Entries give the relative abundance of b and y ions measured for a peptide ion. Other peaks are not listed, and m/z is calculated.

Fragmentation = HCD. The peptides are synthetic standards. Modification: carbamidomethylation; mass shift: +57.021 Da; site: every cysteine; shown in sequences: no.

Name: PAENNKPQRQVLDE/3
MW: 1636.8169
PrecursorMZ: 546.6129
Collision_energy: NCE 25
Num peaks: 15
148.060 444 y1
169.097 388 b2
263.087 500 y2
298.140 111 b3
376.171 56 y3
492.759 222 y8^2
582.299 111 b10^2
631.834 388 b11^2
654.321 111 b6
670.849 166 y11^2
688.376 444 b12^2
735.371 777 y12^2
745.889 388 b13^2
770.889 999 y13^2
984.511 278 y8

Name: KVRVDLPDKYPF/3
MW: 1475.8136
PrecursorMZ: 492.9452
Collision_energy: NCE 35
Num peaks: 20
166.086 70 y1
263.139 999 y2
299.687 240 b5^2
356.229 80 b6^2
383.692 240 y6^2
384.272 20 b3
404.756 30 b7^2
426.202 90 y3
462.269 40 b8^2
483.340 20 b4
526.317 80 b9^2
554.297 20 y4
598.367 260 b5
607.848 120 b10^2
669.324 40 y5
674.867 20 y11^2
711.451 130 b6
766.377 60 y6
923.531 90 b8
1051.626 10 b9

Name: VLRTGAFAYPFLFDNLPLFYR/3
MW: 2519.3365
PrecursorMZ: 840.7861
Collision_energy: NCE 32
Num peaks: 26
175.119 120 y1
338.182 130 y2
348.197 90 y5^2
369.261 20 b3
408.740 60 b8^2
485.251 90 y3
490.272 50 b9^2
538.798 70 b10^2
598.335 100 y4
612.332 40 b11^2
695.388 999 y5
722.885 30 y11^2
745.436 100 b7
771.411 50 y12^2
808.472 140 y6
816.473 509 b8
922.515 320 y7
979.536 969 b9
1037.542 370 y8
1184.610 549 y9
1223.657 260 b11
1297.694 200 y10
1336.741 110 b12
1444.762 90 y11
1541.815 180 y12
1598.837 30 b14

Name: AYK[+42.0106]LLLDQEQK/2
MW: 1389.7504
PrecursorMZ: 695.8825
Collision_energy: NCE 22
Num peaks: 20
147.113 170 y1
235.108 70 b2
275.171 90 y2
404.214 100 y3
405.213 999 b3
518.297 480 b4
532.273 160 y4
578.832 719 y9^2
631.381 440 b5
647.299 589 y5
660.364 120 y10^2
744.465 330 b6
760.384 729 y6
859.492 110 b7
873.468 839 y7
986.552 949 y8
987.551 290 b8
1116.594 90 b9
1156.657 190 y9
1244.652 140 b10

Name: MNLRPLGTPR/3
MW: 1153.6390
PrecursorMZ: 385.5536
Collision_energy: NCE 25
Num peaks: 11
175.119 30 y1
246.091 40 b2
272.172 30 y2
320.692 20 y6^2
398.743 80 y7^2
430.241 60 y4
455.285 340 y8^2
512.307 999 y9^2
515.276 10 b4
543.325 30 y5
640.378 60 y6

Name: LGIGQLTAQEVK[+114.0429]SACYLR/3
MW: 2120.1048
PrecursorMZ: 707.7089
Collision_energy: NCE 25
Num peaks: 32
171.113 190 b2
175.119 150 y1
284.197 140 b3
288.203 70 y2
306.152 10 y4^2
341.218 110 b4
385.187 10 y6^2
451.266 120 y3
469.277 190 b5
506.256 400 y7^2
555.790 250 y8^2
582.361 130 b6
611.297 360 y4
620.311 120 y9^2
676.880 70 b12^2
682.334 290 y5
684.340 120 y10^2
719.859 230 y11^2
754.446 60 b8
769.366 909 y6
770.383 869 y12^2
826.925 519 y13^2
890.954 160 y14^2
919.465 999 y15^2
976.007 160 y16^2
1004.518 270 y17^2
1011.504 500 y7
1110.572 200 y8
1239.615 110 y9
1367.674 50 y10
1438.711 40 y11
1539.758 40 y12

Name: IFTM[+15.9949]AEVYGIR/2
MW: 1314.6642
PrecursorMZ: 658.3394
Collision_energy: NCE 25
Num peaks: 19
175.119 100 y1
261.160 410 b2
288.203 30 y2
345.224 180 y3
362.207 130 b3
477.739 100 y8^2
508.288 280 y4
509.243 50 b4
528.263 999 y9^2
580.280 50 b5
601.797 330 y10^2
607.356 220 y5
709.323 40 b6
736.399 290 y6
807.436 509 y7
954.471 230 y8
971.454 10 b8
1055.519 539 y9
1202.587 60 y10

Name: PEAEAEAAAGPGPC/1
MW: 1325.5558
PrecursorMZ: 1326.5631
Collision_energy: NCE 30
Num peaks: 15
227.103 200 b2
276.101 529 y2
298.140 500 b3
333.123 220 y3
427.182 500 b4
430.175 999 y4
487.197 769 y5
498.219 300 b5
558.234 310 y6
627.262 270 b6
629.271 200 y7
698.299 490 b7
700.308 160 y8
769.336 480 b8
897.395 180 b10

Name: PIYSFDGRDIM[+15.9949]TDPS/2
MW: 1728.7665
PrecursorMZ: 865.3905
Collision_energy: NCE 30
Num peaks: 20
203.103 999 y2
211.144 539 b2
318.130 80 y3
374.207 150 b3
461.239 60 b4
526.246 30 b9^2
608.308 20 b5
656.306 40 b11^2
723.335 50 b6
764.343 130 b13^2
936.457 20 b8
1007.446 70 y9
1051.484 50 b9
1122.473 60 y10
1164.568 40 b10
1269.542 40 y11
1311.604 40 b11
1356.574 80 y12
1519.637 100 y13
1527.678 140 b13

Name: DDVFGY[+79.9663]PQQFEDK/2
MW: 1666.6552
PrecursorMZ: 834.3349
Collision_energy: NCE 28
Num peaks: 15
147.113 40 y1
231.061 160 b2
262.140 50 y2
330.130 500 b3
391.182 40 y3
477.198 40 b4
538.251 140 y4
666.309 90 y5
669.774 440 y10^2
777.249 90 b6
891.421 999 y7
1130.419 100 b9
1134.450 160 y8
1191.472 829 y9
1338.540 330 y10

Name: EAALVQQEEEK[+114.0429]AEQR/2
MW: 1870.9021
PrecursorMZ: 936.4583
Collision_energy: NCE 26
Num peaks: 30
175.119 100 y1
201.087 50 b2
272.124 370 b3
303.178 150 y2
385.208 420 b4
432.220 200 y3
484.277 310 b5
503.257 320 y4
612.335 110 b6
630.794 20 y9^2
694.824 160 y10^2
740.394 80 b7
744.358 270 y11^2
745.395 190 y5
800.900 340 y12^2
836.418 260 y13^2
869.436 90 b8
871.937 50 y14^2
874.438 180 y6
998.479 40 b9
1003.480 290 y7
1127.521 40 b10
1132.523 450 y8
1260.582 589 y9
1369.659 90 b11
1388.640 999 y10
1440.697 50 b12
1487.708 370 y11
1569.739 40 b13
1600.792 30 y12

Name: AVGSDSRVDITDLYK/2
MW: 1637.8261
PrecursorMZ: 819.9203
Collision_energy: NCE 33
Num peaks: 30
147.113 390 y1
171.113 160 b2
228.134 20 b3
310.176 460 y2
315.166 20 b4
423.260 180 y3
430.193 20 b5
444.215 20 b9^2
500.757 10 b10^2
538.287 50 y4
605.327 170 y10^2
608.794 150 b12^2
639.335 70 y5
665.336 20 b13^2
673.326 40 b7
706.357 20 y12^2
734.868 90 y13^2
752.419 70 y6
772.395 30 b8
784.402 20 y14^2
867.446 40 y7
887.422 220 b9
1000.506 80 b10
1101.553 40 b11
1209.647 30 y10
1216.580 999 b12
1324.674 20 y11
1329.664 370 b13
1468.728 70 y13
1492.728 170 b14